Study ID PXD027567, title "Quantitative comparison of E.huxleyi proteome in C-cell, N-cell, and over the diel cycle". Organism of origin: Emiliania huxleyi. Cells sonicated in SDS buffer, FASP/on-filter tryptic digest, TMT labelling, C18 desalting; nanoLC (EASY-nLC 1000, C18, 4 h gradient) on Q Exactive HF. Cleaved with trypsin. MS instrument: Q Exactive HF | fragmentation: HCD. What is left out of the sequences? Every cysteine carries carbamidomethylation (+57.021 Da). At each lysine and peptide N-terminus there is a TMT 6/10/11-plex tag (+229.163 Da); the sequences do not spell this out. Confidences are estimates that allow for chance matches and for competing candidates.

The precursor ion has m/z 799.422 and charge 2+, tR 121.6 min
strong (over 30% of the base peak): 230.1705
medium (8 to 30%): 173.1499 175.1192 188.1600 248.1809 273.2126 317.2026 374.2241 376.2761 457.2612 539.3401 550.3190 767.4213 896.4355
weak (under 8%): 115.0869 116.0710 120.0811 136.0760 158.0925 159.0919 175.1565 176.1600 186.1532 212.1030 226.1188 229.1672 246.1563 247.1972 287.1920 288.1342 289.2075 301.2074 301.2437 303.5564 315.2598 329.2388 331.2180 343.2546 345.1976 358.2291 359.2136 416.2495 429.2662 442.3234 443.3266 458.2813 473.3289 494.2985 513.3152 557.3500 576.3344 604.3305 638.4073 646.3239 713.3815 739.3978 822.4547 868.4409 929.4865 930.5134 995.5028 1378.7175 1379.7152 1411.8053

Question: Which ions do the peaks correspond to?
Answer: 376.2761 is y1, 539.3401 is y2, 638.4073 is y3, 930.5134 is y5, 317.2026 is b1, 374.2241 is b2, 457.2612 is b3-CH4SO, 604.3305 is b4-CH4SO, 896.4355 is b6-CH4SO, 995.5028 is b7-CH4SO, 289.2075 is a1, 767.4213 is precursor-CH4SO²⁺, 120.0811 is immonium F, 136.0760 is immonium Y, 230.1705 is tag ion

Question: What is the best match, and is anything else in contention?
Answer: SGM[Oxidation]FYEVYK, 0.99

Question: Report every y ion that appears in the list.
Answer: y1, y2, y3 and y5.

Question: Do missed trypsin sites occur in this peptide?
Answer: Missed cleavages: none.

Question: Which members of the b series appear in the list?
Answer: b1 and b2.

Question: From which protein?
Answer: threonine ammonia-lyase (EMIHUDRAFT_455163, R1FKS7), residues 464 to 472 (other genes whose proteins hold it: 2).